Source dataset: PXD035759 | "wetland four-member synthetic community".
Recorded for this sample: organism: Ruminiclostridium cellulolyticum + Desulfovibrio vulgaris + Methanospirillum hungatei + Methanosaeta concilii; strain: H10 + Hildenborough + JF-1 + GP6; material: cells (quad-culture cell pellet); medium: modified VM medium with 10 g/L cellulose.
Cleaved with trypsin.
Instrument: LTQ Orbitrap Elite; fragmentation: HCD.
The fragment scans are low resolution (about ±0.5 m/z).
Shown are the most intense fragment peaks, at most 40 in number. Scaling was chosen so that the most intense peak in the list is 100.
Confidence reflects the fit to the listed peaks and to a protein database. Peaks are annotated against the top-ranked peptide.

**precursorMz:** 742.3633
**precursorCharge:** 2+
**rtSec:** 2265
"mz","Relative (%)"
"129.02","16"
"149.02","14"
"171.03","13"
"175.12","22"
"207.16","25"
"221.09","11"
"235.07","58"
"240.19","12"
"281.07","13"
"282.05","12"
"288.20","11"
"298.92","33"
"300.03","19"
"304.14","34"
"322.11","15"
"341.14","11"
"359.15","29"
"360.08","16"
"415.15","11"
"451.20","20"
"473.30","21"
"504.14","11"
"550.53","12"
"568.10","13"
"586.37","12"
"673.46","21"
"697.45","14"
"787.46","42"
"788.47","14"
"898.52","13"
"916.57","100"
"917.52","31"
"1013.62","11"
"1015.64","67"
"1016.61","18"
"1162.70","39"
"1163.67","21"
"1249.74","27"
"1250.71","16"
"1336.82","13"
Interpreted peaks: y1 (175.12) | y2 (288.20) | y3 (359.15) | y4 (473.30) | y5 (586.37) | y6 (673.46) | y7 (787.46) | y8 (916.57) | y9 (1015.64) | y10 (1162.70) | y11 (1249.74) | y12 (1336.82) | b2 (235.07) | b3 (322.11) | b6 (697.45) | b3-H2O (304.14) | b4-H2O (451.20) | a2 (207.16) | y8-H2O or b8 (898.52) | y7 M+1 (788.47) | y8 M+1 (917.52) | y9 M+1 (1016.61) | y10 M+1 (1163.67) | y11 M+1 (1250.71)
Best candidate: M(+15.99)SSFVENSINAIR - 99%
Modified residues: oxidation on M1
Elemental formula: C62H102N18O22S
Calculated mass: 1482.7137 Da
Error: -1.1 ppm
Explained intensity: 75%
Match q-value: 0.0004
Protein match: GMP synthase [glutamine-hydrolyzing] (guaA, B8I4P0)
Protein positions: 198-210
Species: Ruminiclostridium cellulolyticum
Residues whose order the peaks leave open: none